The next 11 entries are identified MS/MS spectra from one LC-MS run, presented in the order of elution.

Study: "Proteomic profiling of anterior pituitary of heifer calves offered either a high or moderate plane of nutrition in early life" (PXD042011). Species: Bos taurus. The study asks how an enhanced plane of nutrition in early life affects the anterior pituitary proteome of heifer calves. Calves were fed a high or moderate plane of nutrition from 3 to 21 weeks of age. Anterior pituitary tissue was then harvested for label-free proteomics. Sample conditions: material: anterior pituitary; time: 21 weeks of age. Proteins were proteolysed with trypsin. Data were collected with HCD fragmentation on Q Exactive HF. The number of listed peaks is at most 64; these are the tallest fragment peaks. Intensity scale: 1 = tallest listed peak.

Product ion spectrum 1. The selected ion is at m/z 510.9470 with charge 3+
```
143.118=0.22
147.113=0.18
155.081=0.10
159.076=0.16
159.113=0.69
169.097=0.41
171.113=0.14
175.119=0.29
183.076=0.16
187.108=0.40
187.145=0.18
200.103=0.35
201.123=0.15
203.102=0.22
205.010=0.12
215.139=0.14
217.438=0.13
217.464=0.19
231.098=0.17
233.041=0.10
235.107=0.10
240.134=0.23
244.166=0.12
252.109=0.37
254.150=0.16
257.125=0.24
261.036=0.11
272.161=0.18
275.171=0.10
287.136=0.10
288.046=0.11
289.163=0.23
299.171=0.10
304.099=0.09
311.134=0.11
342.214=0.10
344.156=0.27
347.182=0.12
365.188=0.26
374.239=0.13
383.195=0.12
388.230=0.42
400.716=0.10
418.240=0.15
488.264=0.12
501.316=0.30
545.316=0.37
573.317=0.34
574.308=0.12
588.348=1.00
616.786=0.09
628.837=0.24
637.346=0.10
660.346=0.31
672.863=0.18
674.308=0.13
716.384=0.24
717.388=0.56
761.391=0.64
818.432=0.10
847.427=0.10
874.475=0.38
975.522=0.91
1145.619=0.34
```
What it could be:
* VSAQGITLTDNQRK [99%]
Mass error: +2.0 ppm | Bond coverage: 10 of 13 | Residues whose order the peaks leave open: G5-I6, N11-R13
Fragment annotation:
975.522 y8
159.113 a2
761.391 y6
169.097 b2-H2O
187.108 b2
874.475 y7
545.316 y4
200.103 internal AQ
1145.619 y10
573.317 y10²⁺
660.346 y5
344.156 internal SAQG
257.125 internal AQG
628.837 y11-NH3²⁺
716.384 y13²⁺
240.134 b3-H2O
143.118 internal GI-CO
187.145 internal IT-CO
272.161 internal GIT
672.863 y12²⁺
147.113 y1
159.076 internal SA
254.150 internal GIT-H2O
215.139 internal IT
171.113 internal GI
488.264 y8²⁺
299.171 internal QGI
637.346 y11²⁺
287.136 internal SAQ

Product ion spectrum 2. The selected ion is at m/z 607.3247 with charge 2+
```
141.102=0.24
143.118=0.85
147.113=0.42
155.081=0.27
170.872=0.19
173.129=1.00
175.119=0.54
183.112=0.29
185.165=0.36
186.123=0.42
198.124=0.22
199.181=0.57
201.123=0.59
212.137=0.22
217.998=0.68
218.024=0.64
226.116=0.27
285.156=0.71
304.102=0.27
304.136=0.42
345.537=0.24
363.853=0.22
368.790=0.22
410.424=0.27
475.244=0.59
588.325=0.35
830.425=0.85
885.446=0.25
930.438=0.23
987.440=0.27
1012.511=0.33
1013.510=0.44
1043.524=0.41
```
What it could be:
* GINVNQLHYR [99%]
Mass error: -1.2 ppm | Bond coverage: 5 of 9 | Source protein: phosphoinositide 5-phosphatase (OCRL, A0AAA9U0Y4) | Species: Bos taurus | Residues whose order the peaks leave open: G1-N3, N5-Q6, H8-Y9
Fragment annotation:
143.118 a2
830.425 y6
285.156 b3
475.244 y3
175.119 y1
588.325 y4

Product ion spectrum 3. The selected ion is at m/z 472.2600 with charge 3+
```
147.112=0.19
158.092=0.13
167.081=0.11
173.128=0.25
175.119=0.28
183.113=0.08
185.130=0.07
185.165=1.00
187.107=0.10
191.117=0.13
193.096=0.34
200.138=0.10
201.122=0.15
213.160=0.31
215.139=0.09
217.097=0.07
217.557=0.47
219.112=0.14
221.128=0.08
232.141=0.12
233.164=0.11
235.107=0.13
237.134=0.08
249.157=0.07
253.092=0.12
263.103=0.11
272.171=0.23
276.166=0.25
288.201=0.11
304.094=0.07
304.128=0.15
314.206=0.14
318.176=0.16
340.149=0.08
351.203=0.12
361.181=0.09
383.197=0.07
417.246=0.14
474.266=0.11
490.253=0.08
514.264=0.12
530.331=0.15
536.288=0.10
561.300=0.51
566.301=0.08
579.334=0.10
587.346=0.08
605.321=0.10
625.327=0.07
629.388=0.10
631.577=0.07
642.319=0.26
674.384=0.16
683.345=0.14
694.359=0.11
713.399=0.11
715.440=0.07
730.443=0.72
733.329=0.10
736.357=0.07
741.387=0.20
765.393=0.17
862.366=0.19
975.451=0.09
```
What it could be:
* LREDQVLSLEGR [99%]
Mass error: +0.4 ppm | Bond coverage: 8 of 11 | Source protein: Probable proline--tRNA ligase, mitochondrial (PARS2, A0AAA9T877) | Species: Bos taurus | Residues whose order the peaks leave open: L1-D4
Fragment annotation:
561.300 y5
175.119 y1
642.319 b5
741.387 b6
674.384 y6
314.206 internal LSL
191.117 b3-H2O²⁺
158.092 y1-NH3
514.264 b4
232.141 y2
474.266 y4
361.181 y3

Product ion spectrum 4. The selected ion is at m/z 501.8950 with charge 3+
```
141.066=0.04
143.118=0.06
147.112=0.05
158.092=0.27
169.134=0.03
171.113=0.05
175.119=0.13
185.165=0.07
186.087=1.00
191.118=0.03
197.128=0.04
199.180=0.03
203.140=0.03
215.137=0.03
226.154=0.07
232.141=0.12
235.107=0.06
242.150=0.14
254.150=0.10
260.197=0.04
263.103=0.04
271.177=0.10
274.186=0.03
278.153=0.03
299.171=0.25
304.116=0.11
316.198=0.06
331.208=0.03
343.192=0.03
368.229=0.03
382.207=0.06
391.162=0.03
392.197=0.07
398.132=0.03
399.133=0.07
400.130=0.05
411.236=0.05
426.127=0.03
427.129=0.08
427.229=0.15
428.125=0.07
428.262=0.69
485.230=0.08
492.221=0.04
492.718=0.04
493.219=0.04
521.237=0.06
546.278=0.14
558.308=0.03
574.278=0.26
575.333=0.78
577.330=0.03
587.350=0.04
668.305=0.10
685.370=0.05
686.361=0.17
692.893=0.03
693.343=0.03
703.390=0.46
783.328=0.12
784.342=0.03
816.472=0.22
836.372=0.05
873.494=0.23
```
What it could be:
* RMAGSAFDFENMK [90%]
Mass error: -1.0 ppm | Bond coverage: 7 of 12 | Source protein: Rab GDP dissociation inhibitor alpha (GDI1, P21856) | Species: Bos taurus | Residues whose order the peaks leave open: R1-A6
Fragment annotation:
574.278 b6
546.278 a6
783.328 y6
668.305 y5
485.230 b5-H2O
392.197 y3
521.237 y4
147.112 y1
836.372 b8
492.221 b9²⁺
278.153 y2

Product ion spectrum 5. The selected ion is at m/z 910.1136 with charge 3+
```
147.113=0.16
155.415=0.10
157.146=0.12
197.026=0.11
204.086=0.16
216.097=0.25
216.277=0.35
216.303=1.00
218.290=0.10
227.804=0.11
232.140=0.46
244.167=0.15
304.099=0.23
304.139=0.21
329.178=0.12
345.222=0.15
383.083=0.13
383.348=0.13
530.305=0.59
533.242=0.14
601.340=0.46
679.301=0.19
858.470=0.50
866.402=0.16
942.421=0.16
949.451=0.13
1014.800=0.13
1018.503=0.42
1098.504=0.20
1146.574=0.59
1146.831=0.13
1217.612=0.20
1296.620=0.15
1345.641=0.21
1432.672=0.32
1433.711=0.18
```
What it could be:
* GHITAGSNQTMVVSGAAGAC(cam)GSLAGQIGR [90%]
Mass error: +0.3 ppm | Bond coverage: 12 of 28 | Residues whose order the peaks leave open: G1-Q9, T10-M11, G15-A16, G18-A19, G21-L23, G25-Q26, G28-R29
Fragment annotation:
1146.574 y12
530.305 y5
858.470 y9
232.140 y2
601.340 y6
1018.503 y10
1432.672 y16
216.097 internal AGS
1345.641 y15
1098.504 b11
1217.612 y13
866.402 b9
1296.620 b13
345.222 y3
949.451 b10-H2O
329.178 internal GSLA

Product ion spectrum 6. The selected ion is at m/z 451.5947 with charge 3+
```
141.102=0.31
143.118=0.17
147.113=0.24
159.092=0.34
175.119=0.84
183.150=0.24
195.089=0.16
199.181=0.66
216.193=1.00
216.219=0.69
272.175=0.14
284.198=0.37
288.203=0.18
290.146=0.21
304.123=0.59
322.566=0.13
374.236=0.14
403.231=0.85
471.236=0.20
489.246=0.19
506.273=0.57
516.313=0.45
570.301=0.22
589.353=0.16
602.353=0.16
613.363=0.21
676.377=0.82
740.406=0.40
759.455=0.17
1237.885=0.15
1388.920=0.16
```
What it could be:
* YLHGVLGPIIDR [99%]
Mass error: +0.8 ppm | Bond coverage: 7 of 11 | Source protein: Ras GTPase-activating protein 4B (RASA4B, A0A3Q1MDD9) | Species: Bos taurus | Residues whose order the peaks leave open: Y1-G4, L6-G7
Fragment annotation:
403.231 y3
175.119 y1
516.313 y4
740.406 b7
570.301 b5
290.146 y2
613.363 y5
471.236 b4

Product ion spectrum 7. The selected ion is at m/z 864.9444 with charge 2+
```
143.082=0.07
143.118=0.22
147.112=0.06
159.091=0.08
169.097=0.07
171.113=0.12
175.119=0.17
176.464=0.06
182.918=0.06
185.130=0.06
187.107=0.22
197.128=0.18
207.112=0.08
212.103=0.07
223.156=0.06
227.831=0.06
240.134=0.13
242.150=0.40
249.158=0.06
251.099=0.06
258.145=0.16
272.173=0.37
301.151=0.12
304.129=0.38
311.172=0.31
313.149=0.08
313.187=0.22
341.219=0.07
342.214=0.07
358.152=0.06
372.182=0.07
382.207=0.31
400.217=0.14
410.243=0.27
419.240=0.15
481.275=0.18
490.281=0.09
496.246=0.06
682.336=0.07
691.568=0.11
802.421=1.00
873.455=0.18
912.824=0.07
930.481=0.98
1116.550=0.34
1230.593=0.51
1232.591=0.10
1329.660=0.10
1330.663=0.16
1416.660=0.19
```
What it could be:
* AAVASVNWGAPSQAFPR [99%]
Mass error: -0.1 ppm | Bond coverage: 13 of 16 | Source protein: Tubulin-specific chaperone D (TBCD, Q28205) | Species: Bos taurus | Residues whose order the peaks leave open: P11-Q13
Fragment annotation:
802.421 y7
930.481 y9
1230.593 y11
242.150 b3
272.173 y2
1116.550 y10
382.207 b5-H2O
143.118 internal AV-CO
187.107 internal SV
313.187 b4
481.275 b6-H2O
873.455 y8
175.119 y1
258.145 internal VAS
1330.663 y12 isotope
419.240 y3
400.217 b5
240.134 internal VAS-H2O
301.151 internal SVN
171.113 internal AV
1329.660 y12
490.281 y4
313.149 internal PSQ
159.091 W immonium
169.097 internal AP
143.082 b2
358.152 internal NWG

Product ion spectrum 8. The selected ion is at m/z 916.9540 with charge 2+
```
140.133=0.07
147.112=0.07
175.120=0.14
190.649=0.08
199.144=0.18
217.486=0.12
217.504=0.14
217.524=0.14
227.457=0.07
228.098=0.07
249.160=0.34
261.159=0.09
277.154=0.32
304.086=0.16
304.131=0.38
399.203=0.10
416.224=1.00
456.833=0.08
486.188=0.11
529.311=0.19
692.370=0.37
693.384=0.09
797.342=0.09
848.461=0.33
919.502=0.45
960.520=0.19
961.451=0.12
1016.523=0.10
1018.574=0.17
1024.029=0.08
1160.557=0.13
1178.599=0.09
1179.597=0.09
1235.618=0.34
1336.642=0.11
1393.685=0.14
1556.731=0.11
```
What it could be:
* YLYGTGC(cam)VAGVYLPGSR [99%]
Mass error: +0.4 ppm | Bond coverage: 12 of 16 | Source protein: Plectin (PLEC, A0A3Q1MRS3) | Species: Bos taurus | Residues whose order the peaks leave open: Y1-L2, G10-V11, P14-S16
Fragment annotation:
416.224 y4
919.502 y9
692.370 y6
249.160 a2
1235.618 y12
848.461 y8
277.154 b2
529.311 y5
1018.574 y10
175.120 y1
1393.685 y14
1336.642 y13
1556.731 y15
399.203 y4-NH3
1179.597 y11 isotope
797.342 b7-H2O
1178.599 y11

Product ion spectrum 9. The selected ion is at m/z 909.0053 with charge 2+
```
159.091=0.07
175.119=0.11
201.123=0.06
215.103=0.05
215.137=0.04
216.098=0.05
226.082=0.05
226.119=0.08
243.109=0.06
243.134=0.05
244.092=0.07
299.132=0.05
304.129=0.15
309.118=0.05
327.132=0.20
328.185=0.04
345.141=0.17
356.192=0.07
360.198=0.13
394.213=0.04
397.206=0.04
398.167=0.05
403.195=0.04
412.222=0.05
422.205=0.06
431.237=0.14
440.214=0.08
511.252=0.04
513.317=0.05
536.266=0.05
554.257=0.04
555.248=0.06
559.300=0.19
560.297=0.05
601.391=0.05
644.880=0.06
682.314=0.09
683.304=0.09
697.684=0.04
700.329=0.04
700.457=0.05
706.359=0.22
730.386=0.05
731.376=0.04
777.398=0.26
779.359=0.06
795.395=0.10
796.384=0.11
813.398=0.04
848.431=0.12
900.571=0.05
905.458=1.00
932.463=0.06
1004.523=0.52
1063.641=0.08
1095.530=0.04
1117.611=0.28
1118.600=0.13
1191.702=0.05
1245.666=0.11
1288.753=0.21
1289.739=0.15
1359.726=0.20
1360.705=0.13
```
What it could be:
* VDLSNPQYTVVVEIIK [90%]
Mass error: -1.2 ppm | Bond coverage: 8 of 15 | Source protein: THUMP domain-containing protein 1 (THUMPD1, Q24K03) | Species: Bos taurus | Residues whose order the peaks leave open: V1-D2, S4-N5, T9-V10, V12-K16
Fragment annotation:
1288.753 y11
1063.641 y9
644.880 y11²⁺
601.391 y5
215.103 b2
1191.702 y10
900.571 y8
700.457 y6
511.252 b5-H2O
397.206 b4-H2O
328.185 b3
Looks chimeric with: ENTLNQLVGAAFGAAGQR/2 at m/z 908.97, with y1 175.119, b2 244.092, b3 345.141, y3 360.198, y4 431.237, b6 700.329, y7 706.359, y8 777.398, y10 905.458, y11 1004.523, y12 1117.611, y13 1245.666

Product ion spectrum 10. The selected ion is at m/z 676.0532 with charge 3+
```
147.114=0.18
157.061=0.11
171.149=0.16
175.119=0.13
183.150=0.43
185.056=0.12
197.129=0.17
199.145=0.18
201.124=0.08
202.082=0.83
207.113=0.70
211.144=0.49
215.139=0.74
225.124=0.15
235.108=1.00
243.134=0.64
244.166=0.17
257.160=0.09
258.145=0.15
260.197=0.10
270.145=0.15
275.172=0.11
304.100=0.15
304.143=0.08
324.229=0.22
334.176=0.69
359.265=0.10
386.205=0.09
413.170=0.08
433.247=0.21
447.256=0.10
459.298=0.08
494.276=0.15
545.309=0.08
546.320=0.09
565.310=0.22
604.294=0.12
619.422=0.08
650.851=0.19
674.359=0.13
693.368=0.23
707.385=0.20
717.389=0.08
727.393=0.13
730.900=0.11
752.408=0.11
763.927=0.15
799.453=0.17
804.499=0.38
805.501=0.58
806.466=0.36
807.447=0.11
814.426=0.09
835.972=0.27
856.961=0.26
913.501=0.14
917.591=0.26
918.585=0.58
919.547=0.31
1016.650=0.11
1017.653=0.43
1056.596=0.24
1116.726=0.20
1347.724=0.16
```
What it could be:
* ELLPLIYQHLLQAGYVR [99%]
Mass error: -1.7 ppm | Bond coverage: 11 of 16 | Source protein: Treacle ribosome biosis factor 1 (TCOF1, E1BHU1) | Species: Bos taurus | Residues whose order the peaks leave open: E1-L2, P4-L5, Y7-Q8, G14-V16
Fragment annotation:
215.139 a2
243.134 b2
806.466 y7
919.547 y8
835.972 y14²⁺
1056.596 y9
693.368 y6
565.310 y5
324.229 internal LLP
1347.724 y11
494.276 y4
225.124 b2-H2O
674.359 y11²⁺
175.119 y1
730.900 y12²⁺
752.408 internal PLIYQH
257.160 y2-NH3
545.309 b9-H2O²⁺
Looks chimeric with: AYVVLGQFLVLK/2 at m/z 675.41, with y1 147.114, b2 235.108, y2 260.197, b3 334.176, y3 359.265, b4 433.247, y5 619.422, y7 804.499, y9 1016.650

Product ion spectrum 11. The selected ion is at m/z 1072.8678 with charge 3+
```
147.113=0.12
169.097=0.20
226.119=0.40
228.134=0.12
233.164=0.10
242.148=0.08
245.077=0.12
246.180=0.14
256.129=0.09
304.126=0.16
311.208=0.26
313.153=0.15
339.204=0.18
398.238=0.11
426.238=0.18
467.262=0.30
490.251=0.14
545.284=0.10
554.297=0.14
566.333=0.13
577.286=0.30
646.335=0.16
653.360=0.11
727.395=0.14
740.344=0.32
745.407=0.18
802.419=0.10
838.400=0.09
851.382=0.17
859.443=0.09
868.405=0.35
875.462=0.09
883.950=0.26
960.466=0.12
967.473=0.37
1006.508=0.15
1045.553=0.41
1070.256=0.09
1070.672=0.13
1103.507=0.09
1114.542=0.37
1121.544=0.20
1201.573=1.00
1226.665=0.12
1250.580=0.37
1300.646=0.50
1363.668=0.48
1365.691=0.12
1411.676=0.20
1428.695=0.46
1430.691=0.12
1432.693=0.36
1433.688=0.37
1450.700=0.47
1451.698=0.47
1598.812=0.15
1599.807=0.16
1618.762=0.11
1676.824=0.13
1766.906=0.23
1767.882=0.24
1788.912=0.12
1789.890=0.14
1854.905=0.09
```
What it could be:
* FIFHTVGGFDEISPAGIQVSFVQYSDEVK [99%]
Mass error: +0.0 ppm | Bond coverage: 23 of 28 | Source protein: Collagen alpha-1(XII) chain (COL12A1, F1N401) | Species: Bos taurus | Residues whose order the peaks leave open: F1-H4, P14-A15, D26-E27
Fragment annotation:
1201.573 y10
1300.646 y11
1363.668 b12
1451.698 b13 isotope
1450.700 b13
1428.695 y12
226.119 internal PAG
1250.580 b11
1114.542 y9
967.473 y8
1433.688 b13-H2O isotope
1432.693 b13-H2O
868.405 y7
740.344 y6
467.262 internal PAGIQ
577.286 y5
883.950 y16²⁺
1766.906 y16
1411.676 y12-NH3
1121.544 b10
169.097 internal PA
339.204 internal PAGI
745.407 b6
851.382 y7-NH3
646.335 b5
1599.807 y14 isotope
313.153 internal SPAG
1006.508 b9
1598.812 y14
246.180 y2
490.251 y4
727.395 b6-H2O
566.333 internal PAGIQV
1788.912 b17
147.113 y1
245.077 internal DE
228.134 internal QV
1618.762 b15
398.238 internal GIQV
233.164 a2
802.419 b7
545.284 b4
256.129 internal SPA
859.443 b8
838.400 b16²⁺
242.148 internal IQ